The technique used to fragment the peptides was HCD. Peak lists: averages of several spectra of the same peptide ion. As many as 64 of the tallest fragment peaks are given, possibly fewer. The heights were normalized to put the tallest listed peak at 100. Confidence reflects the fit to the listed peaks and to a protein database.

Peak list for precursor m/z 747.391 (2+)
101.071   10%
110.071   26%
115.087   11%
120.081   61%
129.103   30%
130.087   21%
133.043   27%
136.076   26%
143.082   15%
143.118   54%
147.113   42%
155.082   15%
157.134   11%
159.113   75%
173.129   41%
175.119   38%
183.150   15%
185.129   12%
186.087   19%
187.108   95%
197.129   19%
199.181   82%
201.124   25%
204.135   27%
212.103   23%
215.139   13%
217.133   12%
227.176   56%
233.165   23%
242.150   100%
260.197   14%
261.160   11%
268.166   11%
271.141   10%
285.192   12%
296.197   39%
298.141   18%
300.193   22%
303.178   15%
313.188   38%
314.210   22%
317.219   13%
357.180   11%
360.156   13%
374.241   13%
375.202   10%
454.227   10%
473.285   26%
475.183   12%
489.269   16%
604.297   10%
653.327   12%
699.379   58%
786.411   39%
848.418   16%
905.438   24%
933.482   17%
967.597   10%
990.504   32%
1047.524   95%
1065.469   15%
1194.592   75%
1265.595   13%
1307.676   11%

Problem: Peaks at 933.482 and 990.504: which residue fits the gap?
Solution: gap=57.022; residue=glycine (G); residue mass=57.021

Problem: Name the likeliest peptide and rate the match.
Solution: SVIFGGFSPEAVAGR, 0.99

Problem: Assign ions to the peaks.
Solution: 175.119 y1 +R, 303.178 y3 +AG, 473.285 y5 +AV, 699.379 y7 +PE, 786.411 y8 +S, 933.482 y9 +F, 990.504 y10 +G, 1047.524 y11 +G, 1194.592 y12 +F, 1307.676 y13 +I, 187.108 b2 +SV, 300.193 b3 +I, 159.113 a2, 242.150 int(AVA), 298.141 int(PEA), 375.202 int(IFGG), 120.081 immonium F

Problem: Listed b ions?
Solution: b2 and b3.

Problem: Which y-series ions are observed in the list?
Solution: y1, y3, y5, y7, y8, y9, y10, y11, y12 and y13.